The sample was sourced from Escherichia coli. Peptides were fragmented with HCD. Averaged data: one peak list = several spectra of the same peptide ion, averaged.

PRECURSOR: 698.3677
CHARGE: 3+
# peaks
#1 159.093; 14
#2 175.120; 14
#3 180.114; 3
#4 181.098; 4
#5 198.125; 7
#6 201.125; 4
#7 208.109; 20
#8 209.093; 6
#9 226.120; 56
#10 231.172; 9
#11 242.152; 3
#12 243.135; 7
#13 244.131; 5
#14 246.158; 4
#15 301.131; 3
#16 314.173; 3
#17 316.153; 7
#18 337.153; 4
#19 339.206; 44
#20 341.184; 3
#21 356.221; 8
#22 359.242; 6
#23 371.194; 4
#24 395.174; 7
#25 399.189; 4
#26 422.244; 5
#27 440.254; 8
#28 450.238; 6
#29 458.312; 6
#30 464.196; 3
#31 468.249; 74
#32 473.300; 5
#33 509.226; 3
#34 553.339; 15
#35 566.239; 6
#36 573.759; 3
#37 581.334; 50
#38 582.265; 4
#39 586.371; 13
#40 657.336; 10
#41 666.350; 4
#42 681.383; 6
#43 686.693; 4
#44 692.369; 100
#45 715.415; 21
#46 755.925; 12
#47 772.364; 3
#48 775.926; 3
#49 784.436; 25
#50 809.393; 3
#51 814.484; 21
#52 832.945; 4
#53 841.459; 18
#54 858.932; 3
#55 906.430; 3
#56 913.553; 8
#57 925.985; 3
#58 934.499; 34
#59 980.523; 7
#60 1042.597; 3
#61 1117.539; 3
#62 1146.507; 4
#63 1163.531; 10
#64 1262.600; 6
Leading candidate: QPWNGPSRQEVVEQVIAR
Estimated confidence: 99%
Other possibilities: none close
Molecular formula: C91H145N29O28; Theoretical neutral mass: 2092.0814 Da; Explained intensity: 58%; Backbone bonds with an ion: 13 of 17; Residues the ladder does not order: Q1-P2, P6-Q9
Fragment matches: 175.120 [y1], 246.158 [y2], 359.242 [y3], 458.312 [y4], 586.371 [y5], 715.415 [y6], 814.484 [y7], 913.553 [y8], 1042.597 [y9], 755.925 [y13++], 784.436 [y14++], 841.459 [y15++], 934.499 [y16++], 226.120 [b2], 775.926 [y14-NH3++], 832.945 [y15-NH3++], 925.985 [y16-NH3++], 208.109 [b2-H2O], 209.093 [b2-NH3], 395.174 [b3-NH3], 566.239 [b5-NH3], 906.430 [b8-NH3], 1163.531 [b10-NH3], 582.265 [b10-NH3++], 1262.600 [b11-NH3], 809.393 [b14-H2O++], 858.932 [b15-H2O++], 198.125 [a2], 692.369 [p-H2O+++], 301.131 [int. WN], 159.093 [imm. W]